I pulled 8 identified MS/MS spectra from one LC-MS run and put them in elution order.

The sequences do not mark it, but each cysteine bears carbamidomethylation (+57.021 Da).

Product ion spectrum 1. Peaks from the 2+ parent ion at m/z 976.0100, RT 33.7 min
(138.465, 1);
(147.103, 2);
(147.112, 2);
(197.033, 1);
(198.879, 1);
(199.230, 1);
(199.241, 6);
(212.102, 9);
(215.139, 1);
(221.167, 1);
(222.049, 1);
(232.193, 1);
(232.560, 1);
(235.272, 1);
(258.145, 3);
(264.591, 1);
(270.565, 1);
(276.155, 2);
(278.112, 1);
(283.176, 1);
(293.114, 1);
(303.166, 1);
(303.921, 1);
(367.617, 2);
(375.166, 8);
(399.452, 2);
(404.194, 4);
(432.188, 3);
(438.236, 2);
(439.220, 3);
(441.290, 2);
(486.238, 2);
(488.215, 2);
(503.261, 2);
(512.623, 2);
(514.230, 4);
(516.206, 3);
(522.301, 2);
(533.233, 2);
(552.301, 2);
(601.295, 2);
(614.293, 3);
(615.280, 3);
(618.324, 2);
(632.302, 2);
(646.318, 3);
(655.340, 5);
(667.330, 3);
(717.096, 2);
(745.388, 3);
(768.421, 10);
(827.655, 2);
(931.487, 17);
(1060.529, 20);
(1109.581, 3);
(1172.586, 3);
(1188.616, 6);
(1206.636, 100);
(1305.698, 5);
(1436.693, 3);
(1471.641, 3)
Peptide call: ITGPNYVPGKKEDLYEK
Confidence: near certain
Formula: C89H139N21O28; Calculated monoisotopic mass: 1950.0098 Da; Mass error: -2.3 ppm; Protein: Tr-type G domain-containing protein (A0A5K4F8X9); Position in protein: 421-437
Annotated peaks: 147.11 (y1); 212.10 (internal PN); 215.14 (b2); 258.15 (y2-H2O); 276.16 (y2); 278.11 (internal NY); 283.18 (internal PGK); 293.11 (internal YE); 375.17 (internal PNY); 432.19 (internal GPNY); 439.22 (y3); 552.30 (y4); 618.32 (a6); 646.32 (b6); 655.34 (internal PGKKED); 667.33 (y5); 745.39 (b7); 1109.58 (y9); 1188.62 (y10-H2O); 1206.64 (y10); 1305.70 (y11)

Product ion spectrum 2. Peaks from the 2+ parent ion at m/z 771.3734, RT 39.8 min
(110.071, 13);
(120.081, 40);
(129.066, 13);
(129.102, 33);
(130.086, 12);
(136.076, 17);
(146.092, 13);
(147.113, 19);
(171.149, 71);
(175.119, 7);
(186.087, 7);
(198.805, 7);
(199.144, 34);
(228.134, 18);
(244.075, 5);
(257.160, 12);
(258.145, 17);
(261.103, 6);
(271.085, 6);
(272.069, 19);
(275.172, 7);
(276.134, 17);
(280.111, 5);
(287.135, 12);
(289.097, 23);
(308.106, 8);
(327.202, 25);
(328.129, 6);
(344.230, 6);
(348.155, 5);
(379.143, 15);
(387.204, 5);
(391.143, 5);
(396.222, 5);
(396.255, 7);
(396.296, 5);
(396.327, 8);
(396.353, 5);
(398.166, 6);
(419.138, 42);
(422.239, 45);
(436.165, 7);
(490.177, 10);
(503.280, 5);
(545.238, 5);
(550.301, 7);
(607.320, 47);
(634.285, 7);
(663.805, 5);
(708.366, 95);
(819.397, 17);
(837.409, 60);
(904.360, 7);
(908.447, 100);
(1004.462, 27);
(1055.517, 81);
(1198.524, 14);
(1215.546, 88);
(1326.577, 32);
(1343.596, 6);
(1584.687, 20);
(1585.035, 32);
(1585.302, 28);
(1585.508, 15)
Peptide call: VVQCFAETGQFQK
Confidence: near certain
Formula: C68H104N18O21S; Calculated monoisotopic mass: 1540.7344 Da; Mass error: -1.4 ppm; Protein: Clathrin heavy chain (A0A3Q0KQD5); Position in protein: 489-501
Annotated peaks: 120.08 (immonium F); 129.10 (y1-H2O); 130.09 (y1-NH3); 147.11 (y1); 171.15 (a2); 186.09 (internal GQ); 199.14 (b2); 228.13 (internal VQ); 257.16 (y2-H2O); 258.15 (y2-NH3); 261.10 (internal QC-CO); 275.17 (y2); 276.13 (internal QF); 280.11 (internal CF-CO); 287.14 (internal TGQ); 289.10 (internal QC); 308.11 (internal CF); 327.20 (b3); 348.16 (internal FAE); 379.14 (internal CFA); 422.24 (y3); 436.17 (internal QCF); 550.30 (y4); 607.32 (y5); 708.37 (y6); 819.40 (y7-H2O); 837.41 (y7); 908.45 (y8); 1055.52 (y9); 1198.52 (y10-NH3); 1215.55 (y10); 1326.58 (y11-NH3); 1343.60 (y11)

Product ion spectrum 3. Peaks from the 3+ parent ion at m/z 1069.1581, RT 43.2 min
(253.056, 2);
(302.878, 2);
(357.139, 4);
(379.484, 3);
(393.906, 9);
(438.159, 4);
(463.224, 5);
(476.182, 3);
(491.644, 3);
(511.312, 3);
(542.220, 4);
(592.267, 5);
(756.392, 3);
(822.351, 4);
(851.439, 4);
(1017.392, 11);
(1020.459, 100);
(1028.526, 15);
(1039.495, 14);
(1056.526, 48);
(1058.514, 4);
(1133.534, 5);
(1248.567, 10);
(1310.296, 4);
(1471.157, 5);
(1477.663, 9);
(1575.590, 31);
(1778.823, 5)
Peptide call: QCGSRPGTLVPSGDGQMTQDIPTTEESNSR
Confidence: very likely
Formula: C127H209N41O52S2; Calculated monoisotopic mass: 3204.4412 Da; Mass error: +3.5 ppm
Annotated peaks: 357.14 (internal PSGD); 463.22 (y4); 476.18 (internal MTQD); 542.22 (internal PSGDGQ); 592.27 (y5); 822.35 (y7); 1020.46 (y9); 1028.53 (a10); 1039.50 (b10-NH3); 1056.53 (b10); 1133.53 (y10); 1248.57 (y11); 1477.66 (y13)

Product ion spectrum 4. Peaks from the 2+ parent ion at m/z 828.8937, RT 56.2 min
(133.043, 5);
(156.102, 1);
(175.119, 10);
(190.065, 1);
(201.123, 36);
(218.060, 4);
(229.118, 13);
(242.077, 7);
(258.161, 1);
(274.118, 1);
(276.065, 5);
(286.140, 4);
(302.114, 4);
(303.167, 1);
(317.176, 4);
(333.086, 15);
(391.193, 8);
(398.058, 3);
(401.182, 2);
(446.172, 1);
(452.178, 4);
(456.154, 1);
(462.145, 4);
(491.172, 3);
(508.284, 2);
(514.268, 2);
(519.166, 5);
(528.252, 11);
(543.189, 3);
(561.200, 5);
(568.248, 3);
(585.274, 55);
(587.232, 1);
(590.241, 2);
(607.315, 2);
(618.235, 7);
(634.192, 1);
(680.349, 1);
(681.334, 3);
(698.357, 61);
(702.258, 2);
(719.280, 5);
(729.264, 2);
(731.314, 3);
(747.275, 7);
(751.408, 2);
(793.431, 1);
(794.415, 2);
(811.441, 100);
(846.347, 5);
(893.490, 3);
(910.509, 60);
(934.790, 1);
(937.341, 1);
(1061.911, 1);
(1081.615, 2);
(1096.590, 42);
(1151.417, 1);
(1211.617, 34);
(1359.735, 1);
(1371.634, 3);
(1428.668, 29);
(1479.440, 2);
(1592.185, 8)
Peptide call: DIGCDWVILGHSER
Confidence: near certain
Formula: C71H109N21O23S; Calculated monoisotopic mass: 1655.7726 Da; Mass error: +0.2 ppm
Annotated peaks: 133.04 (immonium C(cam)); 175.12 (y1); 190.07 (internal GC-CO); 201.12 (a2); 218.06 (internal GC); 229.12 (b2); 274.12 (internal DW-CO); 276.07 (internal CD); 286.14 (b3); 302.11 (internal DW); 333.09 (internal GCD); 391.19 (y3); 401.18 (internal DWV); 446.17 (b4); 462.15 (internal CDW); 514.27 (internal DWVI); 519.17 (internal GCDW); 528.25 (y4); 543.19 (b5-H2O); 561.20 (b5); 568.25 (y5-NH3); 585.27 (y5); 680.35 (y6-H2O); 681.33 (y6-NH3); 698.36 (y6); 719.28 (a6); 729.26 (b6-H2O); 747.28 (b6); 793.43 (y7-H2O); 794.42 (y7-NH3); 811.44 (y7); 846.35 (b7); 893.49 (y8-NH3); 910.51 (y8); 1096.59 (y9); 1211.62 (y10); 1428.67 (y12)

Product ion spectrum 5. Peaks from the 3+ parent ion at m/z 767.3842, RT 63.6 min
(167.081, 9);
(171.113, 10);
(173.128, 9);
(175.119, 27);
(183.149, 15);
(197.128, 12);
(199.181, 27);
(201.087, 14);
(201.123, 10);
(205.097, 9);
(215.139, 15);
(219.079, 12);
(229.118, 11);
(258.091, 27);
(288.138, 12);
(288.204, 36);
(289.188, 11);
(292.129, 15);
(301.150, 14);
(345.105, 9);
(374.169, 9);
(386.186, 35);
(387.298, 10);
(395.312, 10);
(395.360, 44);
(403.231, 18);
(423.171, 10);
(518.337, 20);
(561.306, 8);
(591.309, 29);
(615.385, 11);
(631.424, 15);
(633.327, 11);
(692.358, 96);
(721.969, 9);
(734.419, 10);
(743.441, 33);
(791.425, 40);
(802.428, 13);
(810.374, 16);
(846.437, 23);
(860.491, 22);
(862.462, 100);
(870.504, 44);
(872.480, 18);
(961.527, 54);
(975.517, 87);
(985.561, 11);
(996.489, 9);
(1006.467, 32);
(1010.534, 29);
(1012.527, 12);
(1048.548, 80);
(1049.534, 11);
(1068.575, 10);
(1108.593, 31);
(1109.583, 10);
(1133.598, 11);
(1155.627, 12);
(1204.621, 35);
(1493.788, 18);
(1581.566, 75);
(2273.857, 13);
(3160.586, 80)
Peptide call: GVMSGFIDPCKFVAVTSTNAAK
Confidence: very likely
Formula: C101H162N26O31S2; Calculated monoisotopic mass: 2299.1341 Da; Mass error: -1.4 ppm; Protein: dihydropyrimidinase (G4VES1); Position in protein: 375-396
Annotated peaks: 201.12 (y2-NH3); 288.14 (b3); 289.19 (y3); 292.13 (internal SGF); 374.17 (internal STNA); 386.19 (internal PCK); 403.23 (y4); 423.17 (internal MSGF); 591.31 (y6); 692.36 (y7); 791.43 (y8); 862.46 (y9); 961.53 (y10); 1006.47 (b19++); 1108.59 (y11); 1493.79 (y14)
Probable second peptide in the scan: AEISM(+15.99)LEGAVLDIR (2+, m/z 766.90): 175.12 (y1); 201.09 (b2); 288.20 (y2); 615.39 (y5); 743.44 (y7); 872.48 (y8); 985.56 (y9)

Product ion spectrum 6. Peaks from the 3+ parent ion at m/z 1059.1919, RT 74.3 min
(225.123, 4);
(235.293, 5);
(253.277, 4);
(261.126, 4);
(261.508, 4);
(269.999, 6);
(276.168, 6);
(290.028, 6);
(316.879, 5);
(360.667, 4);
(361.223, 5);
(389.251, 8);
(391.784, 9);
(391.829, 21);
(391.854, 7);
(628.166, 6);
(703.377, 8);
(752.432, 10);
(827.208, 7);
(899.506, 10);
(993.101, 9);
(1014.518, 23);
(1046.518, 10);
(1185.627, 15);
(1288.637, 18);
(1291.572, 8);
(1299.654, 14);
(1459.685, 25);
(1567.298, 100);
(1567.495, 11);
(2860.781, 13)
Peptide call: RTLSSSAQTNLEIDSLCDGIDFYTVITR
Confidence: very likely
Formula: C135H219N37O49S; Calculated monoisotopic mass: 3174.5503 Da; Mass error: +1.1 ppm
Annotated peaks: 276.17 (y2); 389.25 (y3); 703.38 (b7); 752.43 (y6); 899.51 (y7); 1014.52 (y8); 1046.52 (b10); 1288.64 (b12); 1299.65 (y11); 1459.69 (y12)

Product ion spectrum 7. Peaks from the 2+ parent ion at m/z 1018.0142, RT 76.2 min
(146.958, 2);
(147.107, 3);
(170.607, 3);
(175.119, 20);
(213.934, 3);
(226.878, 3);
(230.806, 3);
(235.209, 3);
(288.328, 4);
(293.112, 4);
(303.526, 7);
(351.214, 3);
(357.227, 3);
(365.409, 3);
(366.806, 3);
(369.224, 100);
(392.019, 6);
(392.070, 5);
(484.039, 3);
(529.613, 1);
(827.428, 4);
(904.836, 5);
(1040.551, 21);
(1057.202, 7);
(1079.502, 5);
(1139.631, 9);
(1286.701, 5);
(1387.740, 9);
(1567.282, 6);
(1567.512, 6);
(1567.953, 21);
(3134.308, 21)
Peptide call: YEQNLTFVGVVGMLDPPR
Confidence: very likely
Formula: C92H143N23O27S; Calculated monoisotopic mass: 2034.0244 Da; Mass error: -5.2 ppm
Annotated peaks: 175.12 (y1); 293.11 (b2); 351.21 (y3-H2O); 369.22 (y3); 1040.55 (y10); 1139.63 (y11); 1286.70 (y12); 1387.74 (y13)

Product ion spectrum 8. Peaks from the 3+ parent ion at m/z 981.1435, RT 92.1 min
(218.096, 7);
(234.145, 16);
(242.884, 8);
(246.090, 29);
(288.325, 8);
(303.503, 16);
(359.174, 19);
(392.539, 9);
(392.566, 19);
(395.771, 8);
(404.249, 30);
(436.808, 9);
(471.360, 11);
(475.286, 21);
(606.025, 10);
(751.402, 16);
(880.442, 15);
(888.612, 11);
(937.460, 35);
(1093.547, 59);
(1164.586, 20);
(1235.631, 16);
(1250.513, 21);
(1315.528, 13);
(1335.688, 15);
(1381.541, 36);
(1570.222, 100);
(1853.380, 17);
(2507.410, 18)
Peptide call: NMITGTSQADCAMLIVAAGVGEFEAGISK
Confidence: very likely
Formula: C124H205N33O43S3; Calculated monoisotopic mass: 2940.4031 Da; Mass error: +1.9 ppm; Protein: Elongation factor 1-alpha (G4VAD2); Position in protein: 101-129
Annotated peaks: 218.10 (a2); 234.15 (y2); 246.09 (b2); 359.17 (b3); 404.25 (y4); 475.29 (y5); 751.40 (y7); 880.44 (y8); 937.46 (y9); 1093.55 (y11); 1164.59 (y12); 1235.63 (y13); 1250.51 (b12); 1381.54 (b13)

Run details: Taxon: Schistosoma mansoni. Sample details: material: esophageal fragment; time: adult, 45 days after mouse infection. Digestion enzyme: trypsin.